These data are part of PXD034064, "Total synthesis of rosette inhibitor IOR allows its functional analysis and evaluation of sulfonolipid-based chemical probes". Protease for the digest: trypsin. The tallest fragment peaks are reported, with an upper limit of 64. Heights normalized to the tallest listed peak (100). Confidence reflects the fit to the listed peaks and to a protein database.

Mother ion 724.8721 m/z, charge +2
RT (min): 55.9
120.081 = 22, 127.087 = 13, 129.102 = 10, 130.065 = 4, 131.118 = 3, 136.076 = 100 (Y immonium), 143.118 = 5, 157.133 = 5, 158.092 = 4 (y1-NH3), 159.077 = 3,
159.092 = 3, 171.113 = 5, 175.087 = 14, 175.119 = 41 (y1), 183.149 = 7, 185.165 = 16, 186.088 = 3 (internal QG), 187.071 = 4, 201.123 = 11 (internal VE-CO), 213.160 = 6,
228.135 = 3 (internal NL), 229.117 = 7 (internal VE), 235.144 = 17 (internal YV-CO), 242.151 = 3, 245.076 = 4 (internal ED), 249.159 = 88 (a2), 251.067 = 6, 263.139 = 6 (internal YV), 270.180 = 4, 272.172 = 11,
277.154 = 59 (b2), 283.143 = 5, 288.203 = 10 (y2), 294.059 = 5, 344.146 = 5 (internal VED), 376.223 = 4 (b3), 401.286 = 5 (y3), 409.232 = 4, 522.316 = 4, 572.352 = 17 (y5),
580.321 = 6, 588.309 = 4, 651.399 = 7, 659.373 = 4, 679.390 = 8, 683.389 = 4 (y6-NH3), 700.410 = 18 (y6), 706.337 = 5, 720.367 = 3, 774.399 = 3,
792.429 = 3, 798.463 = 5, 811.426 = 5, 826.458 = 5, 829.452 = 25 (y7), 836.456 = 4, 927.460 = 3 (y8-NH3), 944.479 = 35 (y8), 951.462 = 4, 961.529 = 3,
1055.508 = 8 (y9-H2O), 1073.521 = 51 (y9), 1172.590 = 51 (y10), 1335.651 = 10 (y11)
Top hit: IYVEDEQGNLLR [99%]
PTMs: none
Chemical formula: C63H101N17O22
Matched intensity: 72%
Bonds covered: 10 of 11
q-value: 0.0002
Species: Salpingoeca rosetta
Stretches of unproven order: G8-N9